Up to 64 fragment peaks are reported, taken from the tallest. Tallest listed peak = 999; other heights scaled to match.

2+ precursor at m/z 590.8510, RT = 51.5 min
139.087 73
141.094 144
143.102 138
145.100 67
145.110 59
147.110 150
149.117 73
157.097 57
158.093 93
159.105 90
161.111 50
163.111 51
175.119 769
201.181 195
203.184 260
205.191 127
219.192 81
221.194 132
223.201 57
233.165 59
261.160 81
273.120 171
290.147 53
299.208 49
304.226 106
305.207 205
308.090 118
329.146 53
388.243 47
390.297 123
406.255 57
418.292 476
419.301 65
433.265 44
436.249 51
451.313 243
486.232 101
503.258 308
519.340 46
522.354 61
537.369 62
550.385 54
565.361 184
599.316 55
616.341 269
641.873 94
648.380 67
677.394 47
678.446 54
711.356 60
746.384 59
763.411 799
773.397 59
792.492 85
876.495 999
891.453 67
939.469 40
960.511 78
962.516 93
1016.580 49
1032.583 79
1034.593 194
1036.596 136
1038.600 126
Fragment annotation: 175.119 y1, 290.147 y2, 503.258 y5, 616.341 y6, 763.411 y7, 418.292 b1, 565.361 b2, 678.446 b3, 792.492 b5, 158.093 y1-NH3, 273.120 y2-NH3, 486.232 y5-NH3, 599.316 y6-NH3, 746.384 y7-NH3, 390.297 a1, 537.369 a2, 157.097 int GV, 233.165 int FL-CO, 261.160 int FL, 329.146 int GGVD
Peptide: [iTRAQ8plex]-IFLGGVDR (confident, 99%)
Chemical formula: C47[13C]7H89N14[15N]O14
Theoretical neutral mass: 1179.6919 Da
Mass error: -3.7 ppm
Matched intensity: 43%
Bonds covered: 6 of 7
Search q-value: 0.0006
Precursor neutral mass: 1179.687 Da
Order not shown by the fragments: none

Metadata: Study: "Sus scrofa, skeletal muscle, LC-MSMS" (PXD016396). Sample from Sus scrofa domesticus. Experimental condition: run type: fraction series; strain: Duroc x Landrace x Large White crossbred; material: longissimus dorsi skeletal muscle; multiplexed diets: control (1.31% lysine), lysine deficiency (0.83% lysine), lysine rescue, pooled reference; fraction: 8. enzyme=trypsin. Mass spectrometer: Orbitrap Fusion. Fragmentation method: HCD.